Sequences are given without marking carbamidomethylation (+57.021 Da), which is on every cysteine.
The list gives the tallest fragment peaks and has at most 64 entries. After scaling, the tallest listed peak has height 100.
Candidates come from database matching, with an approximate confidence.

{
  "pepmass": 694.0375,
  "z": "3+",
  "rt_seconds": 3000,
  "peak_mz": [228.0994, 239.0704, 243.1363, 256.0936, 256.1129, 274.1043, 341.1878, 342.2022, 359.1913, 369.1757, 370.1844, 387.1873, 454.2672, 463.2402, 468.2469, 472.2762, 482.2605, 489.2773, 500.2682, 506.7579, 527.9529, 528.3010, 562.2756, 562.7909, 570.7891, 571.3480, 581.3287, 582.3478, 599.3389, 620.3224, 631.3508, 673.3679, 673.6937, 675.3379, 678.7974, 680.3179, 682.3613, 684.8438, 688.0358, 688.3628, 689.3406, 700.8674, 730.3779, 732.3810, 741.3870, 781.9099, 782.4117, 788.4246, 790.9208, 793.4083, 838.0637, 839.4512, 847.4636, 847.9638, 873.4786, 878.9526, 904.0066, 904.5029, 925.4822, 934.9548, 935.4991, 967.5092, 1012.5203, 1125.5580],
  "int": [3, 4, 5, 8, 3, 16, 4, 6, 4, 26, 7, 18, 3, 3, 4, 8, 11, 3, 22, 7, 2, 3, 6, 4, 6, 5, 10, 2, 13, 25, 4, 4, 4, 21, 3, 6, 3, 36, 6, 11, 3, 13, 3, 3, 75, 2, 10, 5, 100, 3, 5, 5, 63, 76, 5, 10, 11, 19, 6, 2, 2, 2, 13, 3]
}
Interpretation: DGTILVLEVQSHIGENTVR, probability 50%; DGTLLVLEVQSHIGENTVR, probability 50%
Measured neutral mass: 2079.091 Da
Ion assignments, assuming the first:
256.0936 b_3-H2O
274.1043 b_3
342.2022 internal VLE
359.1913 a_4
369.1757 b_4-H2O
387.1873 b_4
463.2402 y_8 2+
472.2762 a_5
482.2605 b_5-H2O
489.2773 y_4
500.2682 b_5
506.7579 y_9 2+
562.2756 y_10-NH3 2+
570.7891 y_10 2+
581.3287 b_6-H2O
599.3389 b_6
620.3224 y_11 2+
675.3379 y_6
684.8438 y_12 2+
688.0358 precursor-H2O 3+
688.3628 precursor-NH3 3+
732.3810 y_13-H2O 2+
741.3870 y_13 2+
781.9099 y_14-H2O 2+
782.4117 y_14-NH3 2+
788.4246 y_7
790.9208 y_14 2+
847.4636 y_15 2+
847.9638 y_15 2+ M+1
904.0066 y_16 2+
904.5029 y_16 2+ M+1
925.4822 y_8
1012.5203 y_9

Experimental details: Organism of origin: Flavobacterium sp. F52. Conditions of this sample: strain: DSM2064 (UW101); material: whole cells; medium: minimal A medium with glucose. Peptides were produced with trypsin as the protease. Spectrometer: Orbitrap Fusion.